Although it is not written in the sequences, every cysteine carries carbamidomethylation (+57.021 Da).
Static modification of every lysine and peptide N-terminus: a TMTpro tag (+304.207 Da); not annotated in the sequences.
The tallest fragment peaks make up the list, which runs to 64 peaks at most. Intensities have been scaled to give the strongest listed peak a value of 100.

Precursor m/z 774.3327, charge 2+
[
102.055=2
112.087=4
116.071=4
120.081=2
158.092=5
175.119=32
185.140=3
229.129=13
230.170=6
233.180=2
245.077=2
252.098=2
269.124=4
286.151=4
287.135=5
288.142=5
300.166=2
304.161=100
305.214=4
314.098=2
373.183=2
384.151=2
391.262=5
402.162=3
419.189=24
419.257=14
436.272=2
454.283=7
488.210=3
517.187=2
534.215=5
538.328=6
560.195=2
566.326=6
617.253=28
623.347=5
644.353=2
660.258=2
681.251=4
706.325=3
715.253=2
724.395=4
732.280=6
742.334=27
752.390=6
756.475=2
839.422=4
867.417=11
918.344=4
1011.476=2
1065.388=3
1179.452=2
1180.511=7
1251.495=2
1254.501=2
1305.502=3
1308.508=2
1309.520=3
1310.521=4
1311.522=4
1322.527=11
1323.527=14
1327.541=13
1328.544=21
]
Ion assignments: 175.12: y1 | 304.16: y2 | 419.19: y3 | 534.22: y4 | 681.25: y5 | 419.26: b1 | 566.33: b2 | 623.35: b3 | 752.39: b4 | 867.42: b5 | 158.09: y1-NH3 | 286.15: y2-H2O | 287.14: y2-NH3 | 402.16: y3-NH3 | 517.19: y4-NH3 | 617.25: y5-CH4SO | 732.28: y6-CH4SO | 918.34: y8-CH4SO | 1180.51: b8-CH4SO | 391.26: a1 | 538.33: a2 | 724.40: a4 | 839.42: a5 | 742.33: parent-CH4SO^2 | 245.08: internal ED | 102.06: imm. E | 112.09: imm. R-NH3 | 120.08: imm. F | 305.21: intact tag
Possible peptides:
  NFGEDM[Oxidation]DDER (0.99)
Precursor error: -1.4 ppm; Cleavages seen: 9 of 9; Observed mass: 1546.651 Da

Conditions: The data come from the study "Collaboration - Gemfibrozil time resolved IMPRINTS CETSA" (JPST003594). Species: Homo sapiens. Recorded for this sample: strain: PC3; fraction: 18. Peptides were produced with trypsin as the protease. Fragmentation by HCD; spectra measured on Q Exactive.